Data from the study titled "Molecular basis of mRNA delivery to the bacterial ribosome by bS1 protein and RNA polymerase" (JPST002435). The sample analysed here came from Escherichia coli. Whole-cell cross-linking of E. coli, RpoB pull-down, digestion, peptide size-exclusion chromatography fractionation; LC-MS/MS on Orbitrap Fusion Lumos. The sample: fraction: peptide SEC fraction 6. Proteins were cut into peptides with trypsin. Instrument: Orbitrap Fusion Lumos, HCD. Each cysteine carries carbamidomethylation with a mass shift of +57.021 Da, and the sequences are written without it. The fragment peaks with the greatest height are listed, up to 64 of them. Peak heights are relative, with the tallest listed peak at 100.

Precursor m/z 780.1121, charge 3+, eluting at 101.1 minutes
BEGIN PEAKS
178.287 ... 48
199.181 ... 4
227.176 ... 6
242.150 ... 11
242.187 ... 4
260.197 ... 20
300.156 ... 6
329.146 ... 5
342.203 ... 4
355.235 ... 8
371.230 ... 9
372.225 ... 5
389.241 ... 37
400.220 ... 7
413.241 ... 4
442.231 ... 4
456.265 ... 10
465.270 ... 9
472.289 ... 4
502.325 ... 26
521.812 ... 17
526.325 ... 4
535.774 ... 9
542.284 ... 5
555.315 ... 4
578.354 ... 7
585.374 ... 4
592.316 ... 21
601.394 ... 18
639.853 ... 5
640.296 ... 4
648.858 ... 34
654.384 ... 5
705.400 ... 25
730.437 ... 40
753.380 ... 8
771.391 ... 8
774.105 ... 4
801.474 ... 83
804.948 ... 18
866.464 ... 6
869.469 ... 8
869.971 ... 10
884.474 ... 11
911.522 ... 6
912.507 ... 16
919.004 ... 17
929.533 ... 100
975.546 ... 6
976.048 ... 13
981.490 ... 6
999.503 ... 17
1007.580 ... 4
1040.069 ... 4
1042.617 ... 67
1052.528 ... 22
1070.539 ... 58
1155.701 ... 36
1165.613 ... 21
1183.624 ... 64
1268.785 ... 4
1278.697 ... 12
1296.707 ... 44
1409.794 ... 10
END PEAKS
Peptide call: AGTGIDE(+14.02)LLDAILLQAEVLELK (low); AGTGID(+14.02)ELLDAILLQAEVLELK (very low)
Species: Escherichia coli
Measured neutral mass: 2337.314 Da
Annotated peaks (best match):
  929.533 y8
  801.474 y7
  1042.617 y9
  1183.624 b12
  1070.539 b11
  1296.707 b13
  730.437 y6
  389.241 y3
  1155.701 y10
  502.325 y4
  1052.528 b11-18
  1165.613 b12-18
  260.197 y2
  601.394 y5
  521.812 y9^2+
  999.503 b10
  912.507 y8-17
  1278.697 b13-18
  242.150 int(LQ)
  884.474 b9
  1409.794 b14
  456.265 y8-18^2+
  371.230 y3-18
  465.270 y8^2+
  355.235 int(LLQ)
  753.380 b8-18
  771.391 b8
  578.354 y10^2+
  400.220 b5
  300.156 int(LDA)
  866.464 b9-18
  981.490 b10-18
  911.522 y8-18
  227.176 int(LL)
  329.146 int(QAE)
  372.225 a5
  413.241 int(LLDA)
  242.187 y2-18
  199.181 int(LL-28)
  640.296 b7-18
  442.231 int(LQAE)
  774.105 p-18^3+
  1268.785 y11
  342.203 int(LLD)